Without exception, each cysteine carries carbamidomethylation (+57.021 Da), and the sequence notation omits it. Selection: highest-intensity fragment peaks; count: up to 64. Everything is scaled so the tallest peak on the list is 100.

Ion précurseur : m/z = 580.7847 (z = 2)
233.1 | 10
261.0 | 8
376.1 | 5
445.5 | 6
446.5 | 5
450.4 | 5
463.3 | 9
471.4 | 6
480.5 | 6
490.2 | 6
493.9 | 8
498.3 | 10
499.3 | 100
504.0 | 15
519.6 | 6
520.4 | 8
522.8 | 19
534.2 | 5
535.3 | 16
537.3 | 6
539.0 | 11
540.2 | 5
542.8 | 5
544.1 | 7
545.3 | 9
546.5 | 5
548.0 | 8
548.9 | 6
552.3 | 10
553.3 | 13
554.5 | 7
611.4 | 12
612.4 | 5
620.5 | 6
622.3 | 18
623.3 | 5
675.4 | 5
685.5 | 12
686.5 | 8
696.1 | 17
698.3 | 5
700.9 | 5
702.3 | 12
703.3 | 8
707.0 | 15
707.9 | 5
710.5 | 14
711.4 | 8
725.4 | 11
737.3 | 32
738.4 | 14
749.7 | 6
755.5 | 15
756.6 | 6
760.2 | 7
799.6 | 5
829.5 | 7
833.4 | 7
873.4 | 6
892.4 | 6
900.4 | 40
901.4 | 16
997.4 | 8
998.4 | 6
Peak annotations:
y_6: 622.3
y_7: 737.3
y_8: 900.4
y_9: 997.4
y_9++: 499.3
b_2: 261.0
a_2: 233.1
y_6 isotope: 623.3
y_7 isotope: 738.4
y_8 isotope: 901.4
y_9 isotope: 998.4
Top candidate: YPYDGTVFAK
Posterior probability: 0.90
Molecular formula: C56H77N11O16 | Precursor mass error: -0.1 ppm | Intensity explained: 37% | Cleavages seen: 4 of 9 | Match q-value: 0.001 | Order not fixed by the main ion series: G5-K10

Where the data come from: The biological source of the sample is Trypanosoma cruzi Dm28c. Recorded for this sample: strain: Dm28c; genotype: wild type. Protein cleavage by trypsin. Acquisition instrument: LTQ Orbitrap XL ETD. The fragment scans are low resolution (about ±0.5 m/z).